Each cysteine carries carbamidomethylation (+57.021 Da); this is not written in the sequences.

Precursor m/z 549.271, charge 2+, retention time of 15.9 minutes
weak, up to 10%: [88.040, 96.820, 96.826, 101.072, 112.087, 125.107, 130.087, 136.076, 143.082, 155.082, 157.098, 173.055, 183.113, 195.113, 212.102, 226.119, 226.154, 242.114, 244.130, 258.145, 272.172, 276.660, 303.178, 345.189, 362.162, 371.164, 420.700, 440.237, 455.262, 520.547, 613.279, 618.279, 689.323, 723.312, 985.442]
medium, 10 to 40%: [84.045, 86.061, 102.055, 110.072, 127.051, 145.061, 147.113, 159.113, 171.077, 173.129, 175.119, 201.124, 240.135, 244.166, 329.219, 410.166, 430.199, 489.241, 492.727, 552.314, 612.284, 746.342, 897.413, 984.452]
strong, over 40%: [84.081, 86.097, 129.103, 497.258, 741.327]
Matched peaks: 129.103 [internal-GV-CO] | 86.097 [L/I immonium] | 497.258 [y4] | 741.327 [y6] | 240.135 [b3-H2O] | 173.129 [a2] | 175.119 [y1] | 612.284 [y5] | 110.072 [H immonium] | 84.045 [E-H2O immonium] | 102.055 [E immonium] | 201.124 [b2] | 984.452 [y9] | 897.413 [y8] | 127.051 [internal-SG-H2O] | 492.727 [y9++] | 145.061 [internal-SG] | 258.145 [b3] | 157.098 [internal-GV] | 723.312 [y6-H2O] | 101.072 [Q immonium] | 362.162 [y6-H2O++] | 420.700 [y7++] | 303.178 [y2] | 244.130 [internal-SGV] | 371.164 [y6++] | 112.087 [R-NH3 immonium] | 226.119 [internal-SGV-H2O] | 440.237 [y3] | 88.040 [D immonium] | 183.113 [b2-H2O] | 173.055 [internal-DG]
Match: LSGVEDGHQR [very high]
Modifications: none | Formula: C44H72N16O17 | Matched intensity: 65% | Bond coverage: 9 of 9 | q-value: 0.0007 | Protein match: Collagen alpha-1(XV) chain (COL15A1, P39059) | Species: Homo sapiens | Observed mass: 1096.527 Da | Order taken from the database: none

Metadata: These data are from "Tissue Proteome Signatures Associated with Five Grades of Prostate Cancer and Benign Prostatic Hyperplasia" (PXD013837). Source organism: Homo sapiens. Label-free proteomics profiled prostate tissues from prostate cancer patients across five Gleason-based grades relative to benign prostatic hyperplasia to find proteins that separate low and high grade disease. This deposit contains only the five benign prostatic hyperplasia tissues. The proteins underwent trypsin digestion. Fragment spectra were generated by HCD and measured on Q Exactive.